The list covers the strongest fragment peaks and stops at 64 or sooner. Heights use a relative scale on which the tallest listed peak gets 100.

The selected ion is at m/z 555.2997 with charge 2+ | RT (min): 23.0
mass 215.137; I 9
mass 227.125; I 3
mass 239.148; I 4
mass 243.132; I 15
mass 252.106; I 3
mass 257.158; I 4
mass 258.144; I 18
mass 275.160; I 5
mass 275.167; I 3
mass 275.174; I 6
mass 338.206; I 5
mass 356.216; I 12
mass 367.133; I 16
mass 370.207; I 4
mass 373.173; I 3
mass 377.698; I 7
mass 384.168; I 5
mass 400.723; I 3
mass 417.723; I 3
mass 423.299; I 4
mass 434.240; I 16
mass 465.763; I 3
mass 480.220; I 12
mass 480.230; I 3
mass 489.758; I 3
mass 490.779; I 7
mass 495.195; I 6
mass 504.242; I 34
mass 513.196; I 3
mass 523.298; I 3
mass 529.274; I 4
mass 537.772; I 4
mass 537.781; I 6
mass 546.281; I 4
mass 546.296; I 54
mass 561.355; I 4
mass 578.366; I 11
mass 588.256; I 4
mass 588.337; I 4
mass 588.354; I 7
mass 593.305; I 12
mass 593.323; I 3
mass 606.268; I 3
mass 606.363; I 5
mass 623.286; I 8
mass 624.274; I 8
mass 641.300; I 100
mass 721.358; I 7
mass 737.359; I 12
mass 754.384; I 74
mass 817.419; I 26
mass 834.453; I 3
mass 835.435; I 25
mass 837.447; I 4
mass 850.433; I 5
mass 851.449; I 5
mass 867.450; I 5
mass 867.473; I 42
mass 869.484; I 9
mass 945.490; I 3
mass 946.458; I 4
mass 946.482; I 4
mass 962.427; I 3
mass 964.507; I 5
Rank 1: ELLIHNDQK, probability 99%
Monoisotopic mass: 1108.5877 Da
Precursor error: -2.5 ppm
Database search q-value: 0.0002
Organism: Candidatus Lokiarchaeum
Order not fixed by the main ion series: N6-D7, Q8-K9
Ions assigned:
215.14	a2
243.13	b2
258.14	y2-NH3
275.17	y2
338.21	b3-H2O
356.22	b3
373.17	y3-NH3
377.70	y6 2+
434.24	y7 2+
480.22	int IHND
490.78	y8 2+
495.20	int HNDQ
504.24	y4
546.30	parent-H2O 2+
578.37	a5
588.35	b5-H2O
606.36	b5
623.29	y5-H2O
624.27	y5-NH3
641.30	y5
737.36	y6-NH3
754.38	y6
817.42	b7-H2O
835.44	b7
850.43	y7-NH3
867.47	y7
945.49	b8-H2O
946.46	b8-NH3

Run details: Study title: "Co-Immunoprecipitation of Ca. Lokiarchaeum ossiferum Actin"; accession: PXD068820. Taxon: Candidatus Lokiarchaeum ossiferum. Digestion of the proteins employed trypsin. Mass spectrometer: timsTOF HT.